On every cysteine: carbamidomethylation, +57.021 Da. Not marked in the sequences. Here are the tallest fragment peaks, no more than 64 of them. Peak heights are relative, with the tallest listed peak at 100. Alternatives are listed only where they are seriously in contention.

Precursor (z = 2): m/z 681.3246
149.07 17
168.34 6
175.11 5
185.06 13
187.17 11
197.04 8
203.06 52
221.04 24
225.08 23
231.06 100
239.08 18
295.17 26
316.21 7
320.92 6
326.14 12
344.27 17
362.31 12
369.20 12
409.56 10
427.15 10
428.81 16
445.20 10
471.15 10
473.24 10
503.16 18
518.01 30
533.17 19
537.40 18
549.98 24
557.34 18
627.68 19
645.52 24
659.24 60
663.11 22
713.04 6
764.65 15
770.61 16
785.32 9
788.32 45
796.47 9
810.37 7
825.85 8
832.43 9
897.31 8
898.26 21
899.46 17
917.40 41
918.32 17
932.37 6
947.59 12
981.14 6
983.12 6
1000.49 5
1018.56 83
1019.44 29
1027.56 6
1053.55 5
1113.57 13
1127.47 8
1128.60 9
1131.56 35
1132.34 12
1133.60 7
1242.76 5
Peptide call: TELTEEPAEQSK
Confidence: secure
PTMs: none | Formula: C56H92N14O25 | Precursor error: -0.8 ppm | Share of listed intensity explained: 49% | Bond coverage: 7 of 11 | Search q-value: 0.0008 | Protein's organism: Danio rerio | Measured neutral mass: 1360.635 Da | Residues the ladder does not order: T1-E2, P7-E9, S11-K12
What each peak is:
149.07 17 ?
168.34 6 ?
175.11 5 ?
185.06 13 ?
187.17 11 ?
197.04 8 ?
203.06 52 a2
221.04 24 ?
225.08 23 ?
231.06 100 b2
239.08 18 ?
295.17 26 ?
316.21 7 a3
320.92 6 ?
326.14 12 b3-H2O
344.27 17 b3 or y3-H2O
362.31 12 y3
369.20 12 ?
409.56 10 ?
427.15 10 b4-H2O
428.81 16 ?
445.20 10 b4
471.15 10 ?
473.24 10 y4-H2O
503.16 18 ?
518.01 30 ?
533.17 19 ?
537.40 18 ?
549.98 24 ?
557.34 18 ?
627.68 19 ?
645.52 24 ?
659.24 60 y6
663.11 22 ?
713.04 6 ?
764.65 15 ?
770.61 16 ?
785.32 9 ?
788.32 45 y7
796.47 9 ?
810.37 7 ?
825.85 8 ?
832.43 9 ?
897.31 8 ?
898.26 21 ?
899.46 17 ?
917.40 41 y8
918.32 17 y8 13C
932.37 6 ?
947.59 12 ?
981.14 6 ?
983.12 6 ?
1000.49 5 ?
1018.56 83 y9
1019.44 29 y9 13C
1027.56 6 ?
1053.55 5 ?
1113.57 13 y10-H2O
1127.47 8 ?
1128.60 9 b10
1131.56 35 y10
1132.34 12 ?
1133.60 7 ?
1242.76 5 ?

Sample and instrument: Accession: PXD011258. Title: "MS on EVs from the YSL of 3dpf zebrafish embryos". The sample under study is from Danio rerio. The study characterises extracellular vesicles (exosomes) in zebrafish using CD63-pHluorin as a marker. EVs from cultured zebrafish fibroblasts were profiled first. Then EVs from dissociated 3 dpf embryos expressing CD63-pHluorin in the yolk syncytial layer were enriched by GFP-trap and compared with a background pull-down from non-expressing control embryos. Recorded for this sample: material: extracellular vesicles. Proteins were subjected to digestion with trypsin. Acquisition: HCD on LTQ Orbitrap. The fragment scans are low resolution (about ±0.5 m/z).